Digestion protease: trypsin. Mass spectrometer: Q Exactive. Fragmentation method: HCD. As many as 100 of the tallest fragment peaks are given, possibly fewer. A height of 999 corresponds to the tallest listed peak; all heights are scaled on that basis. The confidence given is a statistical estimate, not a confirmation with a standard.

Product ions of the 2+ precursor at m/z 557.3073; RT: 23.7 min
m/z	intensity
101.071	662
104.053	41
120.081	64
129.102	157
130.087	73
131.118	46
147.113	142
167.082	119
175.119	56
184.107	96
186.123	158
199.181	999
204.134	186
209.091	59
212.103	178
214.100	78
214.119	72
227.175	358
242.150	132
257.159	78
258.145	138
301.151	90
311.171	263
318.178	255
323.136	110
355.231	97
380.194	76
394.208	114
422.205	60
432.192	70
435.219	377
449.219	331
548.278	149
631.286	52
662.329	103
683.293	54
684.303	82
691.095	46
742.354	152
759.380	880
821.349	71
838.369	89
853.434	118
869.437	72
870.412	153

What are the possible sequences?
1. LLQPNVMNGK - 99%

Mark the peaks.
a2 = 199.181, y7 = 759.380, imm. Q = 101.071, b2 = 227.175, y4 = 449.219, internal PNV = 311.171, y3 = 318.178, y2 = 204.134, internal PN = 212.103, y2-H2O = 186.123, y1-H2O = 129.102, y8-NH3 = 870.412, y7-NH3 = 742.354, y5 = 548.278, y1 = 147.113, internal LQ = 242.150, y6 = 662.329, b3 = 355.231, internal PN-CO = 184.107, y3-NH3 = 301.151, y7++ = 380.194, y1-NH3 = 130.087, internal NV = 214.119, y4-NH3 = 432.192, imm. M = 104.053

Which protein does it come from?
Complement C3 (LOC106569365, A0A1S3LZ12), residues 933 to 942.

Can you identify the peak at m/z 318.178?
The ion at m/z 318.178 is y3, corresponding to the last 3 residues (NGK), charge 1+.

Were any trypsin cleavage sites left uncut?
Zero.

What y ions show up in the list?
y1, y2, y3, y4, y5, y6 and y7.